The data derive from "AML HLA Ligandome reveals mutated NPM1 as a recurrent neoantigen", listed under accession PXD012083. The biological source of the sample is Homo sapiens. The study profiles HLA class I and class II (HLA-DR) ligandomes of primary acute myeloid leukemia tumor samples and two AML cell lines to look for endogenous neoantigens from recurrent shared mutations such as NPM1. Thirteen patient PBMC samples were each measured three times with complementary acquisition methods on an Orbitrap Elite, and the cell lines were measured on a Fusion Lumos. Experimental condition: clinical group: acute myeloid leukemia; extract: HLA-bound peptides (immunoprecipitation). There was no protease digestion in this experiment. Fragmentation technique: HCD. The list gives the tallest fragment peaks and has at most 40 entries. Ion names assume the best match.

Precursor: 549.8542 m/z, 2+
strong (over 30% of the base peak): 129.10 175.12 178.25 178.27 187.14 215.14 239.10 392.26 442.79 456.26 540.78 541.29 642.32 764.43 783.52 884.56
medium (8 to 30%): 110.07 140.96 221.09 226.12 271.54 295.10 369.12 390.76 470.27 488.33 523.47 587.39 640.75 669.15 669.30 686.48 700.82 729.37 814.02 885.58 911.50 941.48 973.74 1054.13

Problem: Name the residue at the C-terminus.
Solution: Arginine (R)

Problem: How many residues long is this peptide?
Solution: Length: 10 residues.

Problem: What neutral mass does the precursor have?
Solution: M = (m/z − 1.00728) × 2 = 1097.694 Da.

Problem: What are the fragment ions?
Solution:
175.12 y(1) +R
488.33 y(4) +GKK
587.39 y(5) +V
783.52 y(7) +PV
392.26 y(7)(2+)
884.56 y(8) +T
442.79 y(8)(2+)
215.14 b(2) +TI
187.14 a(2)

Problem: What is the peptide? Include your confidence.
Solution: TITPVVGKKR
Certainty: 0.99
Alternative assignments: n/a

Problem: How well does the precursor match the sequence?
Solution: Theoretical m/z 549.8533; mass error +1.6 ppm.